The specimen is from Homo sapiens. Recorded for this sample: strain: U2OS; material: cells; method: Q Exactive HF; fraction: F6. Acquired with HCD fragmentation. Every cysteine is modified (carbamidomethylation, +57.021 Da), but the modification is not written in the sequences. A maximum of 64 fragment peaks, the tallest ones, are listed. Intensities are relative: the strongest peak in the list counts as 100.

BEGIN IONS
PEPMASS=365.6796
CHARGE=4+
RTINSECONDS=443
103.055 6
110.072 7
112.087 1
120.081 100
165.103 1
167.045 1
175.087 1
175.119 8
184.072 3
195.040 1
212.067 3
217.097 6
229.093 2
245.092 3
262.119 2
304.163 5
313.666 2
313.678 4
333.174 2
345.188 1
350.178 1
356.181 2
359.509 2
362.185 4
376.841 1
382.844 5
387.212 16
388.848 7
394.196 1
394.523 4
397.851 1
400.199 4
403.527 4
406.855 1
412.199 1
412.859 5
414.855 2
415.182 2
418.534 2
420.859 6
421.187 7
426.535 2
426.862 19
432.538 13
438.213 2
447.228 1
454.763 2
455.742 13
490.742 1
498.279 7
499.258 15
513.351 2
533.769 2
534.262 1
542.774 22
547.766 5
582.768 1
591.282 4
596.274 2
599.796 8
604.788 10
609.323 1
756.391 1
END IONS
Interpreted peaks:
- Imm-H, 110.072
- Imm-R-17, 112.087
- Imm-F, 120.081
- y1, 175.119
- int. NN, 229.093
- b2-17, 245.092
- b2, 262.119
- y7^3+, 304.163
- y5^2+, 313.678
- y8^3+, 333.174
- y9^3+, 362.185
- y6^2+, 387.212
- y10^3+, 400.199
- y11^3+, 438.213
- y7-17^2+, 447.228
- y7^2+, 455.742
- y8-17^2+, 490.742
- y8^2+, 499.258
- y9-18^2+, 533.769
- y9-17^2+, 534.262
- y9^2+, 542.774
- y10-17^2+, 591.282
- y10^2+, 599.796
- y5-17, 609.323
- y6-17, 756.391
Best match: FNNSSHFSAHRR (prob. 99%)
Calculated monoisotopic mass: 1458.6865 Da; Share of listed intensity explained: 61%; Cleavages seen: 8 of 11; Residues whose order the peaks leave open: S8-R11